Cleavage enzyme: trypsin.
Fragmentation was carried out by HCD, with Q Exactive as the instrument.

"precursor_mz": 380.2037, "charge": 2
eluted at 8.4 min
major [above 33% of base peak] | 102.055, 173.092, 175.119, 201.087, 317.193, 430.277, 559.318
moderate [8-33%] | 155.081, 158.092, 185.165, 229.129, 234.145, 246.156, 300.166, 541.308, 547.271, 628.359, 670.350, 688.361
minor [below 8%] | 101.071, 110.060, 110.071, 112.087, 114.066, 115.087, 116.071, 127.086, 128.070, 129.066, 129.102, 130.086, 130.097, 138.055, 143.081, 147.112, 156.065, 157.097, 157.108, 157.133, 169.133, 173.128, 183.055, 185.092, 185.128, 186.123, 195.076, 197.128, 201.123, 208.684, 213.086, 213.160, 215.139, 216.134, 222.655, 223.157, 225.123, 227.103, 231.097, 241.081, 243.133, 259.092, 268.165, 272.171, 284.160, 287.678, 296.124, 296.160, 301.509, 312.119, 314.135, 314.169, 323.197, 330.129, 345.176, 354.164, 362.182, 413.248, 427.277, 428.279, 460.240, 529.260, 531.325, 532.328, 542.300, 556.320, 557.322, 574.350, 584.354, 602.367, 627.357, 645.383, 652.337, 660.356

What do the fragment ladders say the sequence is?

The precursor's neutral mass is 758.393 Da, given m/z 380.2037 and charge 2+.

y series, C-terminal end first, starting from the mass of water plus a proton (19.018):
y1 175.119: +156.101 = R
y2 246.156: +71.037 = A
y3 317.193: +71.037 = A
y4 430.277: +113.084 = L/I
y5 559.318: +129.041 = E
y6 688.361: +129.043 = E
The gap from the last y ion to the whole peptide (MH+) is 71.04, which corresponds to A

b ladder, read from the N-terminal end, beginning with a proton (1.007):
b2 201.087: +200.080 = a mass that would fit A + E
b3 330.129: +129.042 = E

AEELAAR is the matched peptide, and its calculated mass is 758.392 Da. Telling L from I takes more than these masses.

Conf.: near certain
Ions assigned:
- E immonium, 102.06
- R-NH3 immonium, 112.09
- int(AA-CO), 115.09
- int(AA), 143.08
- y1-H2O, 157.11
- int(LA-CO), 157.13
- y1-NH3, 158.09
- a2, 173.09
- y1, 175.12
- int(LA), 185.13
- b2, 201.09
- int(EL-CO), 215.14
- int(EL-H2O), 225.12
- y2-NH3, 229.13
- int(EE-CO), 231.10
- int(EE-H2O), 241.08
- int(EL), 243.13
- y2, 246.16
- int(EE), 259.09
- int(ELA-H2O), 296.16
- y3-NH3, 300.17
- b3-H2O, 312.12
- int(ELA), 314.17
- y3, 317.19
- b3, 330.13
- y4-NH3, 413.25
- y4, 430.28
- y5-H2O, 541.31
- y5, 559.32
- y6-H2O, 670.35
- y6, 688.36